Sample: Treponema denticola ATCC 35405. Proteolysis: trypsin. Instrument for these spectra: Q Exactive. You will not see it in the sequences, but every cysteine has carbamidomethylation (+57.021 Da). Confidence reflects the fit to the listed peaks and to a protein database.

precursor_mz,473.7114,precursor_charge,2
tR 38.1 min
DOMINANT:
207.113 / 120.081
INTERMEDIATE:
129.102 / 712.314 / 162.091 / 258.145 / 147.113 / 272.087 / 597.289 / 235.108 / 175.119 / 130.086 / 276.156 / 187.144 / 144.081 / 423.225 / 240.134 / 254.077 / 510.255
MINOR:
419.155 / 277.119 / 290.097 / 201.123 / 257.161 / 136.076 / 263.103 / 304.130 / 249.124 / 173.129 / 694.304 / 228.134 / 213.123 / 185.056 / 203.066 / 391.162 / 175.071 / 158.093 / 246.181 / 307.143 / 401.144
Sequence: SFDSSFEK (confidence 0.99)
PTMs: none
Calculated mass: 945.4080 Da
Share of listed intensity explained: 79%
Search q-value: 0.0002
Source protein: DUF306 domain-containing protein (TDE_0649, Q73PZ5)
Location: 71-78
Measured neutral mass: 945.408 Da
Ion assignments: 147.113 -> y1; 276.156 -> y2; 423.225 -> y3; 510.255 -> y4; 597.289 -> y5; 712.314 -> y6; 235.108 -> b2; 129.102 -> y1-H2O; 130.086 -> y1-NH3; 258.145 -> y2-H2O; 694.304 -> y6-H2O; 419.155 -> b4-H2O; 207.113 -> a2; 175.071 -> internal SS; 185.056 -> internal DS-H2O; 203.066 -> internal DS; 249.124 -> internal FE-CO; 263.103 -> internal FD; 272.087 -> internal DSS-H2O; 277.119 -> internal FE; 290.097 -> internal DSS; 120.081 -> imm. F